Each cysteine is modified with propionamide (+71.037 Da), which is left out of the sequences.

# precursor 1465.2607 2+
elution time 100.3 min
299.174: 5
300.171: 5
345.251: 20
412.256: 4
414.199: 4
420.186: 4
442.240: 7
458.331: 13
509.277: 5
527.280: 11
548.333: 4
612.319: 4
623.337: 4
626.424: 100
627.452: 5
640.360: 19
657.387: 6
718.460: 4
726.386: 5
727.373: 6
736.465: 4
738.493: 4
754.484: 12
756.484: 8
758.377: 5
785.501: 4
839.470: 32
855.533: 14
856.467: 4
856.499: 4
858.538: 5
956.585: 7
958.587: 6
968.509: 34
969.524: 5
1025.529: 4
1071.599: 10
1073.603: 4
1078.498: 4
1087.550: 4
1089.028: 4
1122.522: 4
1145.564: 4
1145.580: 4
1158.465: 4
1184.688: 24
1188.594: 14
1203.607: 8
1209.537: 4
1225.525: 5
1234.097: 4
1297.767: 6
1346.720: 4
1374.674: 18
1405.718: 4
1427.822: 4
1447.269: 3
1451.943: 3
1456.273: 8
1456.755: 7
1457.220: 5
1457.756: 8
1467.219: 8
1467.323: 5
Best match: AQVIDLQAEGYWEELLDTTQPAIVVK - near certain
Precursor mass error: -1.8 ppm | Share of listed intensity explained: 66% | Bonds covered: 18 of 25 | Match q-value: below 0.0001 | Organism: Homo sapiens
Marked peaks:
- 299.17: b3
- 345.25: y3
- 412.26: b4
- 458.33: y4
- 509.28: b5-H2O
- 527.28: b5
- 623.34: b6-NH3
- 626.42: y6
- 640.36: b6
- 754.48: y7
- 839.47: b8
- 855.53: y8
- 956.59: y9
- 968.51: b9
- 1025.53: b10
- 1071.60: y10
- 1145.58: y20²⁺
- 1184.69: y11
- 1188.59: b11
- 1297.77: y12
- 1374.67: b12
- 1456.27: precursor-H2O²⁺
- 1456.76: precursor-NH3²⁺

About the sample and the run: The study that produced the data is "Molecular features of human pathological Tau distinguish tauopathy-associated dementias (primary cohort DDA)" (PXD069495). Source species: Homo sapiens. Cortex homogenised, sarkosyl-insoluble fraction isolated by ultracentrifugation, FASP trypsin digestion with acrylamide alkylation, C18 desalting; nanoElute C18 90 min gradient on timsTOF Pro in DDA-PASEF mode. Sample conditions: material: cerebral cortex; clinical group: chronic traumatic encephalopathy; extract: sarkosyl-insoluble fraction. Protein cleavage by trypsin. The measurements were made on timsTOF Pro.